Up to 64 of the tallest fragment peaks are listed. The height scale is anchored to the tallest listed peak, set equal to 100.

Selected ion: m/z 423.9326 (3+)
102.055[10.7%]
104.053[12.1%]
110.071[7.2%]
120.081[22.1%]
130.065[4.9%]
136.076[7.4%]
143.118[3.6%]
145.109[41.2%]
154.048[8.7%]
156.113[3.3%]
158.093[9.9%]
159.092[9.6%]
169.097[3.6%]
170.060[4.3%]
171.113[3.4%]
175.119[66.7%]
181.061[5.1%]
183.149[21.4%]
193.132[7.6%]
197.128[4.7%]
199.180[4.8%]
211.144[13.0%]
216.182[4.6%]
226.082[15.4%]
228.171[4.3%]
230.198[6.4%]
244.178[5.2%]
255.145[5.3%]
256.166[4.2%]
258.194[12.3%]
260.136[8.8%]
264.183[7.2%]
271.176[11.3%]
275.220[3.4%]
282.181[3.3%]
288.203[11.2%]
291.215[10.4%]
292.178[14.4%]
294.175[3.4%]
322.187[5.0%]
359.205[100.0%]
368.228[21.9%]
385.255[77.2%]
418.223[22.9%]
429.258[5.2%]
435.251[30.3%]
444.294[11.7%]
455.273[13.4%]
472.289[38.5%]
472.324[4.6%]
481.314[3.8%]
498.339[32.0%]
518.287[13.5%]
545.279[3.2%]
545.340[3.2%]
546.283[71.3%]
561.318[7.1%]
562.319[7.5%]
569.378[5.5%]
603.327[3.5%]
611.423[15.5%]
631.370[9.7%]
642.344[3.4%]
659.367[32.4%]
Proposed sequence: [iTRAQ4plex]-IC[Carbamidomethyl]QLLIPLR - almost certain, 99%
Modifications: an iTRAQ 4-plex tag on the N-terminus and carbamidomethylation on C2
Calculated monoisotopic mass: 1268.7760 Da
Mass error: -0.1 ppm
Matched intensity: 53%
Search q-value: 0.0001
Protein match: Zinc finger, MYND domain containing 12 (Zmynd12, A2BGJ5)
Taxon: Mus musculus
Order not fixed by the main ion series: none
Peaks accounted for: 175.119 (y1 +R) | 288.203 (y2 +L) | 385.255 (y3 +P) | 193.132 (y3 2+) | 498.339 (y4 +I) | 611.423 (y5 +L) | 258.194 (b1 +[iTRAQ4plex]-I) | 418.223 (b2 +C[Carbamidomethyl]) | 546.283 (b3 +Q) | 659.367 (b4 +L) | 158.093 (y1-NH3) | 271.176 (y2-NH3) | 368.228 (y3-NH3) | 481.314 (y4-NH3) | 642.344 (b4-NH3) | 230.198 (a1) | 518.287 (a3) | 631.370 (a4) | 183.149 (IP-CO internal) | 211.144 (IP internal) | 145.109 (intact tag)

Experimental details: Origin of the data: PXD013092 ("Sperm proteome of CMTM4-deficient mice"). The sample derives from Mus musculus. The sample: material: sperm; itraq mix: Cmtm4 knockout and wild type. The protease used was trypsin. The data come from Q Exactive.